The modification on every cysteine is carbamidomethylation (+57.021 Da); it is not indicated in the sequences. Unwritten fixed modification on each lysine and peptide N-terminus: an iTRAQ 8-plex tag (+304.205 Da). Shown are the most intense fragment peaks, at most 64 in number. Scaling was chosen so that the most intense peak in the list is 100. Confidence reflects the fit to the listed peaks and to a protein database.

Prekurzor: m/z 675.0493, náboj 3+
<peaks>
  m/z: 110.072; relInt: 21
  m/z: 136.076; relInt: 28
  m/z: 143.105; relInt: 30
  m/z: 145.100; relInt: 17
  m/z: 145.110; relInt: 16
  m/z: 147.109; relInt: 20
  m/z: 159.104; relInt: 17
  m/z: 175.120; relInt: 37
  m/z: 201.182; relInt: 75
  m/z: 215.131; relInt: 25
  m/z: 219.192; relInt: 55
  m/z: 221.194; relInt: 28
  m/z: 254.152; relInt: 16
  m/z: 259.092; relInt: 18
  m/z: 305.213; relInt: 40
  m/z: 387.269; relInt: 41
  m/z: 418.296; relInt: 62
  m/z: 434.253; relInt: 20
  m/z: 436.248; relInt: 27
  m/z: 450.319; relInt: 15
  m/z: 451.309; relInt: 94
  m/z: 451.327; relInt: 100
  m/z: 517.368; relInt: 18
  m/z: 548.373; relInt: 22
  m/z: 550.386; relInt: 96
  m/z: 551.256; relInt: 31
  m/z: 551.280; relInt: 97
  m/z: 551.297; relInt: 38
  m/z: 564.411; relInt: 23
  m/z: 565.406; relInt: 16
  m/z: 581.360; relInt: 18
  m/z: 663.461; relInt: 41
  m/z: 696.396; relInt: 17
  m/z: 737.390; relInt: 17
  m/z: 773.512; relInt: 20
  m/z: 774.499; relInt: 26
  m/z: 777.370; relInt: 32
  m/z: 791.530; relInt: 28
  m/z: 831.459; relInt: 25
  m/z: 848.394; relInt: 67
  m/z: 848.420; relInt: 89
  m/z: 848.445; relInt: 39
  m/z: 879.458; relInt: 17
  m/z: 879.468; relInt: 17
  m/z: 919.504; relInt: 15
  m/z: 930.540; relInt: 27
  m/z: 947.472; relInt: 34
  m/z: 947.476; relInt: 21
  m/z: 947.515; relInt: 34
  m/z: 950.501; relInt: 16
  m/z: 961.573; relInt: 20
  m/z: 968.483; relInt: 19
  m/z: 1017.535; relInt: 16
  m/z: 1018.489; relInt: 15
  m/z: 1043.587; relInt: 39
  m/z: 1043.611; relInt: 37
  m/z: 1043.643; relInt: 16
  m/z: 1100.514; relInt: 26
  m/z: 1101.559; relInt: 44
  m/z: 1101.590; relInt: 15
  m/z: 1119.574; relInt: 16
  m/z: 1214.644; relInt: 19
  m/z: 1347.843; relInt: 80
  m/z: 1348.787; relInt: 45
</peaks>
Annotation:
ion	m/z
y1 +K	451.327
y2 +V	550.386
y3 +L	663.461
y4 +Q	791.530
b1 +M	436.248
b2 +D	551.280
b4 +PE	777.370
b5 +A	848.420
b6 +V	947.476
b8 +AT	1119.574
y4-NH3	774.499
b8-H2O	1101.559
b9-H2O	1214.644
intact tag	305.213
What it could be:
  MDPEAVATLQLVK (99%)
PTMs: only the fixed ones | Formula: C76[13C]14H155N21[15N]2O26S | Monoisotopic mass: 2022.1645 Da | Backbone bonds with an ion: 10 of 12 | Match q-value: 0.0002 | Residues the ladder does not order: P3-E4, A7-T8

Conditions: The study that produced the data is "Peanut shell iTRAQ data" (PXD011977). The sample was taken from Arachis hypogaea. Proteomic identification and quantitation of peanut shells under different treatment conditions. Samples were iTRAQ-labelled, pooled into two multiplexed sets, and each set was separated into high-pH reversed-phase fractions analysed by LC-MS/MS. Conditions of this sample: run type: fraction series; material: shell; extract: high-pH reversed-phase peptide fraction; itraq channels: mixed treatment conditions. Cleaved with trypsin. Instrument of acquisition: TripleTOF 5600.